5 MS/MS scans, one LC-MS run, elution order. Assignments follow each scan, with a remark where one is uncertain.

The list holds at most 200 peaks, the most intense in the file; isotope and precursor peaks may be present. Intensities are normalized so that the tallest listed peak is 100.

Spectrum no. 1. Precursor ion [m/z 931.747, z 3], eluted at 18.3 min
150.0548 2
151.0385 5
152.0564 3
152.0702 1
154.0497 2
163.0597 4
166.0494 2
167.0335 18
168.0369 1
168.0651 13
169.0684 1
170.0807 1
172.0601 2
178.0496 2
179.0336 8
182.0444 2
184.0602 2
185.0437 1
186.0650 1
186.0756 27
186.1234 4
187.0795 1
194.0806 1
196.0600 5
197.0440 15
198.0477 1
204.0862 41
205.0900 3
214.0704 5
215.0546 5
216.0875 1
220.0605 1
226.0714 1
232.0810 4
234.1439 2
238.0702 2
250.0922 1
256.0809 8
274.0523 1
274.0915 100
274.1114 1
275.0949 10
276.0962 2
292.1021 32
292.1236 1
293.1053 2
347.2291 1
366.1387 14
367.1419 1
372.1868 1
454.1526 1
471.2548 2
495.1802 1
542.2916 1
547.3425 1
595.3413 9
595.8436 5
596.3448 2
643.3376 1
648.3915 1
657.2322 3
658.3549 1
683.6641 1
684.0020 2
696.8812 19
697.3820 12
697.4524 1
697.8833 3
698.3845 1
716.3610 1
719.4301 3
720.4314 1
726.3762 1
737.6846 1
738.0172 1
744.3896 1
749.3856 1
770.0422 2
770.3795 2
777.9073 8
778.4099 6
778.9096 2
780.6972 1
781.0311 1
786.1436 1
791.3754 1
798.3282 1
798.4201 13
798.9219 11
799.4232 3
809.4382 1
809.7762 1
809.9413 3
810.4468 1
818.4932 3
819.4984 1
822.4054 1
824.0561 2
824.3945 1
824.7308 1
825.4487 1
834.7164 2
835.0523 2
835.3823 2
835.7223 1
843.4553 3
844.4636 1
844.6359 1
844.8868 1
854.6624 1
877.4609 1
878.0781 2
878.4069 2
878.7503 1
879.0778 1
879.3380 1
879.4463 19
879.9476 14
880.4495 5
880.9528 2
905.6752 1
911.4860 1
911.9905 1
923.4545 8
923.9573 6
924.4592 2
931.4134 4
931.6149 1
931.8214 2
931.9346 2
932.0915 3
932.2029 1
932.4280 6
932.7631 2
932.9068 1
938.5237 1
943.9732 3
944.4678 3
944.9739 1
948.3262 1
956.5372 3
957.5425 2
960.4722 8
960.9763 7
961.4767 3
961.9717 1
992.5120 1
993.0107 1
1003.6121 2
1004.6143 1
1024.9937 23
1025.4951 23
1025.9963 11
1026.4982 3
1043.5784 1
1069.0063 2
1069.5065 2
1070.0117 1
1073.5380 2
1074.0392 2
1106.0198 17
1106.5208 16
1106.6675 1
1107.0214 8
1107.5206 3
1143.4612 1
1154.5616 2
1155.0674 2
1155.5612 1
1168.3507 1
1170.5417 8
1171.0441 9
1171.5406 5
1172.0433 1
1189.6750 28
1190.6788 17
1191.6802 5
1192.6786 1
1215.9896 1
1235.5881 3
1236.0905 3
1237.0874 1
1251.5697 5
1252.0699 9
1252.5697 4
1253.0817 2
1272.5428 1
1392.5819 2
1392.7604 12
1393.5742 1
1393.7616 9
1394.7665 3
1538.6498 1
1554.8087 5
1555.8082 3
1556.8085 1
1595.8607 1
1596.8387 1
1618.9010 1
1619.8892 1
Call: GEGKVATTVISK, carrying O-linked sugar of composition HexNAc2Hex2NeuAc3 (+1603.551 Da) at an undetermined site (90%)
Assignments: 168.0651 (ox HexNAc-2H2O), 169.0684 (ox HexNAc-2H2O isotope), 186.0756 (ox HexNAc-H2O), 186.1234 (internal GK), 187.0795 (ox HexNAc-H2O isotope), 204.0862 (ox HexNAc), 205.0900 (ox HexNAc isotope), 234.1439 (y2), 274.0915 (ox NeuAc-H2O), 275.0949 (ox NeuAc-H2O isotope), 276.0962 (ox NeuAc-H2O 2nd isotope), 292.1021 (ox NeuAc), 293.1053 (ox NeuAc isotope), 366.1387 (ox HexHexNAc), 367.1419 (ox HexHexNAc isotope), 471.2548 (b5), 542.2916 (b6), 595.3413 (Y0++), 595.8436 (Y0++ isotope), 596.3448 (Y0++ 2nd isotope), 648.3915 (y6), 657.2322 (ox HexHexNAcNeuAc), 696.8812 (Y1++), 697.3820 (Y1++ isotope), 697.8833 (Y1++ 2nd isotope), 698.3845 (Y1++ 3rd isotope), 719.4301 (y7), 720.4314 (y7 isotope), 744.3896 (b8), 818.4932 (y8), 819.4984 (y8 isotope), 825.4487 (b9-H2O), 843.4553 (b9), 844.4636 (b9 isotope), 956.5372 (b10), 957.5425 (b10 isotope), 1003.6121 (y10), 1004.6143 (y10 isotope), 1043.5784 (b11), 1189.6750 (Y0), 1190.6788 (Y0 isotope), 1191.6802 (Y0 2nd isotope), 1192.6786 (Y0 3rd isotope), 1392.7604 (Y1), 1393.7616 (Y1 isotope), 1394.7665 (Y1 2nd isotope)

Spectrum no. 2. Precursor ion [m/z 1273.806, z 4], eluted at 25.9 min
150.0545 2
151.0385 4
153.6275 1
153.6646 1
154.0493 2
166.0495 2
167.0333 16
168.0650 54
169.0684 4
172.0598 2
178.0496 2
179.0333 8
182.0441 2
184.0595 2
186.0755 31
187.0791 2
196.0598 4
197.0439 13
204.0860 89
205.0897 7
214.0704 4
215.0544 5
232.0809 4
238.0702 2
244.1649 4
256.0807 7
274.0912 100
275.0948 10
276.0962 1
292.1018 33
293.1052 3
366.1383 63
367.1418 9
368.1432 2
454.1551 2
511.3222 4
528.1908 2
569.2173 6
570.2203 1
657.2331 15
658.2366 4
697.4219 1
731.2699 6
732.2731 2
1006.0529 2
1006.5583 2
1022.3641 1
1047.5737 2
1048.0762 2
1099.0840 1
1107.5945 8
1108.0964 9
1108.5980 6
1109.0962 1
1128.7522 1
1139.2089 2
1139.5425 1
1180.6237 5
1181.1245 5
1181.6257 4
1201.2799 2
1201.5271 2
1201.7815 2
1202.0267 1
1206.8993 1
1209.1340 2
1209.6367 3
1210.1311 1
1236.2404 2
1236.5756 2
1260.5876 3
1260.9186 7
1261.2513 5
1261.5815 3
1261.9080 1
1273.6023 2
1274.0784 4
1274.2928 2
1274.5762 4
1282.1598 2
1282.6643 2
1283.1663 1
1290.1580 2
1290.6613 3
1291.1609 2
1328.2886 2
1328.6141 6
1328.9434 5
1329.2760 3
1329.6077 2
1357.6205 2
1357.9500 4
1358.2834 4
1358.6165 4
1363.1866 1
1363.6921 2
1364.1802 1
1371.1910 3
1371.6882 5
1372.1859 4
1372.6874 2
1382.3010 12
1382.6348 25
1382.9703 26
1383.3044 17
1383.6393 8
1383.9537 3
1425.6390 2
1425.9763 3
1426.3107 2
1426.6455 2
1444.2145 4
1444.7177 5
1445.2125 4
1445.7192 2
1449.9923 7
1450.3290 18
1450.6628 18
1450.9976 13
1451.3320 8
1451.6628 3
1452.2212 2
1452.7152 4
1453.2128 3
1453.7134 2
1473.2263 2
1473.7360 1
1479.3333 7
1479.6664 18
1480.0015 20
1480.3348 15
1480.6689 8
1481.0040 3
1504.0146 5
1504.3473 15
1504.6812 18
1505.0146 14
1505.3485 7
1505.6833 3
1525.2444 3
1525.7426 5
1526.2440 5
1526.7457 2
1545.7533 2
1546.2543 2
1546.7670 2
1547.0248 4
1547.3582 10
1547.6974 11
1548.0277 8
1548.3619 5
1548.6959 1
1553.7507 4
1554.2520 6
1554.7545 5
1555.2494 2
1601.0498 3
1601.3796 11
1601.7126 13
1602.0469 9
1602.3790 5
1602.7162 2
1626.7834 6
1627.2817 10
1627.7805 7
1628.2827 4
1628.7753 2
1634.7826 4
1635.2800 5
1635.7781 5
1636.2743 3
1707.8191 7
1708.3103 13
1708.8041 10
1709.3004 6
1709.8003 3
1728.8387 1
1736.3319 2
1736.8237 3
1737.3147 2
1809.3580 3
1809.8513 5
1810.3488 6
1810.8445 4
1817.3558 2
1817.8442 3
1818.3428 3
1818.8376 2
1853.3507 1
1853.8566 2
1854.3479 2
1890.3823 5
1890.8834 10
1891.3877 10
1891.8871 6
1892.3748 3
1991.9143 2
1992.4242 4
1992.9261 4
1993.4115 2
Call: unassigned

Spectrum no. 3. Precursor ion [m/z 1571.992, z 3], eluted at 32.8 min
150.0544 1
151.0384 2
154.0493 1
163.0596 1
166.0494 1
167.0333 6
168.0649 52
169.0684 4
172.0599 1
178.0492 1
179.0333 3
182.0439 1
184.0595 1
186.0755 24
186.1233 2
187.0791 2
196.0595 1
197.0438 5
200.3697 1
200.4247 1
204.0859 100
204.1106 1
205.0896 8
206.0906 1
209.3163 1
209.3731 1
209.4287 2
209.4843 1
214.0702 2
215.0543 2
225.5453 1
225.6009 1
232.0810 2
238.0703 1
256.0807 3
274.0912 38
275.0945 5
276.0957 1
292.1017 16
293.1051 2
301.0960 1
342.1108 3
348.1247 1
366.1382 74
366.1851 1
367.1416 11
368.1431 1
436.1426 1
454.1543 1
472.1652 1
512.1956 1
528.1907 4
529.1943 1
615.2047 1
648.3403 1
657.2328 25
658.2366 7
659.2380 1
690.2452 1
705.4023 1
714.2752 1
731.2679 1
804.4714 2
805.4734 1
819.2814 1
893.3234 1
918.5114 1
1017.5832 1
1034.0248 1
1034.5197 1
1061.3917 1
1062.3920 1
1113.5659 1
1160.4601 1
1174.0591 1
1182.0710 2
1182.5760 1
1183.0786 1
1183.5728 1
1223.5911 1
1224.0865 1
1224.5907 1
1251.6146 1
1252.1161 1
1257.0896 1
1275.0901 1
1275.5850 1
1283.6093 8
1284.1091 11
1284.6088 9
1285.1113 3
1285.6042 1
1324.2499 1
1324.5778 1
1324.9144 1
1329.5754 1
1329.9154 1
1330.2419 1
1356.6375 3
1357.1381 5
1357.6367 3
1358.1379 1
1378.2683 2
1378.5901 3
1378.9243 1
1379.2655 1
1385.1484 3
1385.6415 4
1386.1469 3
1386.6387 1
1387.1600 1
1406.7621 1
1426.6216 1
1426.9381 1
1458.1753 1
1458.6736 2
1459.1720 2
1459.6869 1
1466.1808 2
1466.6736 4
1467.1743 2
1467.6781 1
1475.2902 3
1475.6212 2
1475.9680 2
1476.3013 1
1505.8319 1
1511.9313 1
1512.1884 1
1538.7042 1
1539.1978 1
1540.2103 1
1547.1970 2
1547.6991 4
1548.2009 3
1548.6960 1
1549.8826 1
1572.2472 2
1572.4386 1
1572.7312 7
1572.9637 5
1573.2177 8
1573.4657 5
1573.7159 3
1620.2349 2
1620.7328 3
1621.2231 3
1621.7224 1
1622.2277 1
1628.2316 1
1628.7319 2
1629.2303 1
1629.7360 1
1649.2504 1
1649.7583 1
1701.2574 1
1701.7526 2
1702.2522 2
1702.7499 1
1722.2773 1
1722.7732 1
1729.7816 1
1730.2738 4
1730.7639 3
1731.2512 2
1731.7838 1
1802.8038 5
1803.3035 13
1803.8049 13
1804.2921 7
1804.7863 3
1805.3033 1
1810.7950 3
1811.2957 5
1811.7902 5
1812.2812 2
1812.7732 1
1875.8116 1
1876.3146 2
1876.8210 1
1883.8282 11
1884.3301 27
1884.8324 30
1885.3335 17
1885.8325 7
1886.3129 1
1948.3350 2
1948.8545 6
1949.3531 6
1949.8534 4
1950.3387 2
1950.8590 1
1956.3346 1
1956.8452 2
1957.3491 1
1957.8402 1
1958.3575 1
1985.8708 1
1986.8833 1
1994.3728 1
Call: no reliable match

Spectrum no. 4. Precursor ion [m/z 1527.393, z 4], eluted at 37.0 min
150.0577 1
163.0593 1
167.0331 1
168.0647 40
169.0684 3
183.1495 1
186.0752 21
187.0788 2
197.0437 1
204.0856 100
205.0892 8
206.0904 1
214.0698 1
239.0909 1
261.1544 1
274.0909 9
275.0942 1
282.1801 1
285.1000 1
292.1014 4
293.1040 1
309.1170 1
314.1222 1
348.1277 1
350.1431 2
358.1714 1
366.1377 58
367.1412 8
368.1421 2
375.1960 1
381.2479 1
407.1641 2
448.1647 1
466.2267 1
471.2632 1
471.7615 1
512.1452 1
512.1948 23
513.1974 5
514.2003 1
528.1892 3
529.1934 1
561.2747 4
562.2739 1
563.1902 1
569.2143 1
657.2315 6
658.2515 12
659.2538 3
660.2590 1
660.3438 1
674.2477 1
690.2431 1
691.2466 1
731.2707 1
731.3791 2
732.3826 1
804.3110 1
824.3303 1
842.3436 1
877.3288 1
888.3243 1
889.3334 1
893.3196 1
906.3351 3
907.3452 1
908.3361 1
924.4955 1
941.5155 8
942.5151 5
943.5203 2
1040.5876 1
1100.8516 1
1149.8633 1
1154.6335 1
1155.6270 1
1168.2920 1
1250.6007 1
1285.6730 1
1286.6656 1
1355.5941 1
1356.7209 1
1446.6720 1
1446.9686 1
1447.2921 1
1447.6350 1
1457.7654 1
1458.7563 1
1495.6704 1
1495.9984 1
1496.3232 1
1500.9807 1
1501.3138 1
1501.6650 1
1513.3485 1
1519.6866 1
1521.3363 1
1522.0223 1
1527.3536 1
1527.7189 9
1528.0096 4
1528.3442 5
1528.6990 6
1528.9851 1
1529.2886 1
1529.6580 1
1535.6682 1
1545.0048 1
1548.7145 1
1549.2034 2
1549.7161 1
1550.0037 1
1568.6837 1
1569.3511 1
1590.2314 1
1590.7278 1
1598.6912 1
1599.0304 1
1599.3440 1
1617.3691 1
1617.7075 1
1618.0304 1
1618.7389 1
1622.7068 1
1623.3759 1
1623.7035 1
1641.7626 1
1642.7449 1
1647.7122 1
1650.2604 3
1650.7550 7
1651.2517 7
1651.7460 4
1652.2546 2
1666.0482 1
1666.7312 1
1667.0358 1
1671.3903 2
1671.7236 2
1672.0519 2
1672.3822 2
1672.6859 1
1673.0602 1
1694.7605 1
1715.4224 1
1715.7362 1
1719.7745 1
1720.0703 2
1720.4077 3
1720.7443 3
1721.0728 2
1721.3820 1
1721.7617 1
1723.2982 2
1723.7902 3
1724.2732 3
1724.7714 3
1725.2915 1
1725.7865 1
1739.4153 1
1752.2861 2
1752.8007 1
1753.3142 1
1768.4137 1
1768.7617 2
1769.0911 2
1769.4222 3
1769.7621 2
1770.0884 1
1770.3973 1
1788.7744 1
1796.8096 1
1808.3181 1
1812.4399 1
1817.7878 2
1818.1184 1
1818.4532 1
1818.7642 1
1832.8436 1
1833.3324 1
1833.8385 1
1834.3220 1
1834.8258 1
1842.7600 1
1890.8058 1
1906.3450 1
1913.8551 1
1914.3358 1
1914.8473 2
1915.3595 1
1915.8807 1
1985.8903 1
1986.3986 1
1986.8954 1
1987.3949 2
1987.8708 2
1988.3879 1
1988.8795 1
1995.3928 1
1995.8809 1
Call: unidentified

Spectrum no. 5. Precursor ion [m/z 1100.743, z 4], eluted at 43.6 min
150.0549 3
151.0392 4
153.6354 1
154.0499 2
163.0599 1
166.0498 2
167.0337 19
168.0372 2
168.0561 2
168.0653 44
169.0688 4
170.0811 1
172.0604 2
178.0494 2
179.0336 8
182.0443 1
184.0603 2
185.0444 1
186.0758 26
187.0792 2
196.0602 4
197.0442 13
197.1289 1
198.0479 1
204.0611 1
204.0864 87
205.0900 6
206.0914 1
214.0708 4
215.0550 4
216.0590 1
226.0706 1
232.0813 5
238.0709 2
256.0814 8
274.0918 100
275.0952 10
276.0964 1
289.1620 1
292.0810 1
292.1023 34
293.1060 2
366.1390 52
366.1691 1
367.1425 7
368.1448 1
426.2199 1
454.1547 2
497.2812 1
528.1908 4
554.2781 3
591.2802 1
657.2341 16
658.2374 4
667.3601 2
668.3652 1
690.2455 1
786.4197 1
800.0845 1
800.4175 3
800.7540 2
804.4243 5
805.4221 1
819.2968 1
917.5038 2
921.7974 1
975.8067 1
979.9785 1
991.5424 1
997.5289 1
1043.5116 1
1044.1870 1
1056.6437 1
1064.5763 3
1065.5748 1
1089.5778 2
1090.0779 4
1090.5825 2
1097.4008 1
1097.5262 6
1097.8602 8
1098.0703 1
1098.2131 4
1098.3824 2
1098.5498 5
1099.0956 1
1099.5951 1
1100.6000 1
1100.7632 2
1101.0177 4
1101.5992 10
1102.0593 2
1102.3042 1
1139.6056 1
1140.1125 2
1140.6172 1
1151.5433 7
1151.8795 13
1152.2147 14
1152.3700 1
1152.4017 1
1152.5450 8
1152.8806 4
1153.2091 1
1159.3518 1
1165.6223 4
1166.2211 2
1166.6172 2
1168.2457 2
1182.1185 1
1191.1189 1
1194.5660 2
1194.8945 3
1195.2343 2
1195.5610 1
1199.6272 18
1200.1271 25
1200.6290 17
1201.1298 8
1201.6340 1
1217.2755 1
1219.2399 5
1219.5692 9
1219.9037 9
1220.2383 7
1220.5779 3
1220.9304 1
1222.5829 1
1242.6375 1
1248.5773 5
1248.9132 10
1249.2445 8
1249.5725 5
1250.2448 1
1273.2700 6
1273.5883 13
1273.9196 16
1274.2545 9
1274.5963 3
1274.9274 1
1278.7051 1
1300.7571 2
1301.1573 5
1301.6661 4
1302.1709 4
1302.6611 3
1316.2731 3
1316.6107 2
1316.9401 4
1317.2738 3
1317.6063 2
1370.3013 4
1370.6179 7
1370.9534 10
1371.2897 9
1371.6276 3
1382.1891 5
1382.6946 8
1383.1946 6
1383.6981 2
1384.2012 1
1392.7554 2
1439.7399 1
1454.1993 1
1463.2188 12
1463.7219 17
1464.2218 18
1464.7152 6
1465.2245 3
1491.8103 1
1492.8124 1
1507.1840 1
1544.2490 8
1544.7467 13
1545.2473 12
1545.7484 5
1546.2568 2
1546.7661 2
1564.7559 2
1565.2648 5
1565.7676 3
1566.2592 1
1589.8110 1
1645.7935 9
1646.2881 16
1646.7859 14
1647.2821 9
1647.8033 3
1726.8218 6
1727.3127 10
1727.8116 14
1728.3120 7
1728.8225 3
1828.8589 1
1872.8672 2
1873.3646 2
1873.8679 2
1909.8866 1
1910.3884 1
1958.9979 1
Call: LGSFEGLVN[+2204.7724]LTFIHLQHNR (90%)
Calculated monoisotopic mass: 4398.9372 Da
Bond coverage: 10 of 18
Order not shown by the fragments: L1-G6, Q16-R19
Assignments: 168.0653 (ox HexNAc-2H2O), 169.0688 (ox HexNAc-2H2O isotope), 186.0758 (ox HexNAc-H2O), 187.0792 (ox HexNAc-H2O isotope), 204.0864 (ox HexNAc), 205.0900 (ox HexNAc isotope), 206.0914 (ox HexNAc 2nd isotope), 274.0918 (ox NeuAc-H2O), 275.0952 (ox NeuAc-H2O isotope), 276.0964 (ox NeuAc-H2O 2nd isotope), 292.1023 (ox NeuAc), 293.1060 (ox NeuAc isotope), 366.1390 (ox HexHexNAc), 367.1425 (ox HexHexNAc isotope), 368.1448 (ox HexHexNAc 2nd isotope), 528.1908 (ox Hex2HexNAc), 554.2781 (y4), 591.2802 (b6), 657.2341 (ox HexHexNAcNeuAc), 658.2374 (ox HexHexNAcNeuAc isotope), 667.3601 (y5), 668.3652 (y5 isotope), 800.0845 (Y1+++), 800.4175 (Y1+++ isotope), 800.7540 (Y1+++ 2nd isotope), 804.4243 (y6), 805.4221 (y6 isotope), 917.5038 (y7), 1064.5763 (y8), 1065.5748 (y8 isotope), 1165.6223 (y9), 1166.6172 (y9 isotope), 1199.6272 (Y1++), 1200.1271 (Y1++ isotope), 1200.6290 (Y1++ 2nd isotope), 1201.1298 (Y1++ 3rd isotope), 1278.7051 (y10), 1301.1573 (Y2++), 1301.6661 (Y2++ isotope), 1302.1709 (Y2++ 2nd isotope), 1382.1891 (Y3++), 1382.6946 (Y3++ isotope), 1383.1946 (Y3++ 2nd isotope), 1383.6981 (Y3++ 3rd isotope), 1392.7554 (y11), 1463.2188 (Y4++), 1463.7219 (Y4++ isotope), 1464.2218 (Y4++ 2nd isotope), 1464.7152 (Y4++ 3rd isotope), 1491.8103 (y12), 1492.8124 (y12 isotope), 1544.2490 (Y5++), 1544.7467 (Y5++ isotope), 1545.2473 (Y5++ 2nd isotope), 1545.7484 (Y5++ 3rd isotope)

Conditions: Proteins digested either in solution (ISD) or by protein aggregation capture (PAC); optional plasma pretreatments coded SMSC and RPR; LC-MS/MS proteomics. Proteins were cut into peptides with trypsin. Note that fragmentation was by HCD.